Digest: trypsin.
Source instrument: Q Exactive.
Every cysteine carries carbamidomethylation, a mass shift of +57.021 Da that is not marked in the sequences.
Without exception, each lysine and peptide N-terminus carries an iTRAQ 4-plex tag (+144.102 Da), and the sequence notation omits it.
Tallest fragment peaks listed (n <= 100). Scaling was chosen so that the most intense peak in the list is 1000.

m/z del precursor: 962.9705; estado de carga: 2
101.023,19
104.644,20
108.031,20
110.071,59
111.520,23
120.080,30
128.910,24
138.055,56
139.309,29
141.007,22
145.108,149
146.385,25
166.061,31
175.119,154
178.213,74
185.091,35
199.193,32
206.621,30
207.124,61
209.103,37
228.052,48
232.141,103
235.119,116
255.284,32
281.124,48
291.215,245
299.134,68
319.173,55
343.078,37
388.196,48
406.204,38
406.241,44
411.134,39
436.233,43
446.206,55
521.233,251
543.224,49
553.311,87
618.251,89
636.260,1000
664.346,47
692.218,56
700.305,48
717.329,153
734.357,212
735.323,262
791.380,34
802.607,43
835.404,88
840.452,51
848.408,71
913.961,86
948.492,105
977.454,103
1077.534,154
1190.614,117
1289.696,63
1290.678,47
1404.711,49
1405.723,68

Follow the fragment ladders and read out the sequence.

The precursor ion at m/z 962.9705 carries charge 2+, so its neutral mass is 1923.926 Da.

The y ions, taken from the C-terminus, build up from water plus a proton (19.018):
y1 175.119: +156.101 = R
y3 436.233: +261.114 = a mass that would fit F + N
y ion 734.357: +298.124 = a stretch that the mass alone does not identify
y ion 835.404: +101.047 = T
y ion 948.492: +113.088 = L/I
y ion 1077.534: +129.042 = E
y ion 1190.614: +113.080 = L/I
y ion 1289.696: +99.082 = V
y ion 1404.711: +115.015 = D
Step from the last y ion to MH+: 520.22 = a stretch that the mass alone does not identify

Reading from the N-terminal end, the b series starts at a proton (1.007):
b1 232.141: +231.134 = S with the terminal +144.10
b2 319.173: +87.032 = S
b3 406.204: +87.031 = S
b4 521.233: +115.029 = D
b5 636.260: +115.027 = D
b6 735.323: +99.063 = V
b7 848.408: +113.085 = L/I
b8 977.454: +129.046 = E

Result: SSSDDVLELT<298.124><261.114>R, incomplete where a mass is shown. L = Leu or Ile.

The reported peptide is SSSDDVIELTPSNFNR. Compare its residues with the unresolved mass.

PSN accounts for the 298.124 gap (calc. 298.128).
FN accounts for the 261.114 gap (calc. 261.111).
Peptide mass: 1923.930 Da (calculated).

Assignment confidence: very high
Fragment matches: 120.08 = imm F, 145.11 = intact tag, 175.12 = y1, 185.09 = int. PS, 232.14 = b1, 281.12 = int. PSN-H2O, 299.13 = int. PSN, 319.17 = b2, 388.20 = b3-H2O, 406.20 = b3, 436.23 = y3, 446.21 = int. PSNF, 521.23 = b4, 618.25 = b5-H2O, 636.26 = b5, 734.36 = y6, 735.32 = b6, 835.40 = y7, 848.41 = b7, 948.49 = y8, 977.45 = b8, 1077.53 = y9, 1190.61 = y10, 1289.70 = y11, 1404.71 = y12, 1405.72 = y12 isotope